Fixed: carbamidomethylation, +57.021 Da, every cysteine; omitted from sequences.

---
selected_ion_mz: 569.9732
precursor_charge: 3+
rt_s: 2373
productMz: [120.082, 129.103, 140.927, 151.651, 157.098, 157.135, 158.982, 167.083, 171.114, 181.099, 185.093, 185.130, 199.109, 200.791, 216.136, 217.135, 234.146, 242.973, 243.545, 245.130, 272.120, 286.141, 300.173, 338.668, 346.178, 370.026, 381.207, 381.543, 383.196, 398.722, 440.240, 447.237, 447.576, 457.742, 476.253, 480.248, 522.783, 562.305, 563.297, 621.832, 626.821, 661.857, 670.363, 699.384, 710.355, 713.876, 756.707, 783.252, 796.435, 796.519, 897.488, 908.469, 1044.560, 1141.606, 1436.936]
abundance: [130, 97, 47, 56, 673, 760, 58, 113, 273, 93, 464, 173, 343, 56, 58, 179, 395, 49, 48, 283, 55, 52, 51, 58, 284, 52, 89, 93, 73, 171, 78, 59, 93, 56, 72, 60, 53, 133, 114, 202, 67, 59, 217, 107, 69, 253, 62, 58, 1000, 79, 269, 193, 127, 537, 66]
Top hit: ALPSPTPFTPPRPDSK [0.99]
Modified residues: none; Calculated monoisotopic mass: 1706.8992 Da; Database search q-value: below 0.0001; Protein match: Zinc finger protein 608-like isoform X1 (LOC113505134, A0A7E5WT87); Organism: Trichoplusia ni; Observed mass: 1706.898 Da; Order not fixed by the main ion series: A1-L2, P11-D14, S15-K16
Peak annotations: Imm-F 120.082, y1-H2O 129.103, internal-PS-CO 157.098, a2 157.135, internal-PS-H2O 167.083, internal-PT-CO 171.114, internal-PT-H2O 181.099, internal-PS 185.093, b2 185.130, internal-PT 199.109, y2-H2O 216.136, internal-PF-CO 217.135, y2 234.146, internal-PF 245.130, internal-SPT 286.141, internal-TPF 346.178, internal-PSPT 383.196, y7²⁺ 398.722, y8-H2O²⁺ 440.240, y13³⁺ 476.253, internal-PSPTP 480.248, y9²⁺ 522.783, y10-H2O²⁺ 562.305, internal-PPRPD 563.297, y11²⁺ 621.832, y12-NH3²⁺ 661.857, y12²⁺ 670.363, y6 699.384, y13²⁺ 713.876, y7 796.435, y8 897.488, y9 1044.560, y10 1141.606

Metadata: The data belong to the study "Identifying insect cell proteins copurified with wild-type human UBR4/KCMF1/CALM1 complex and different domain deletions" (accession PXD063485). The sample analysed here came from Trichoplusia ni. Sample details: strain: High Five cells; material: purified recombinant human UBR4/KCMF1/CALM1 complex with copurified insect proteins; extract: HisTrap affinity and size-exclusion purification. Proteolysis was carried out with trypsin. The spectra come from Orbitrap Exploris 480, and fragmentation was by HCD.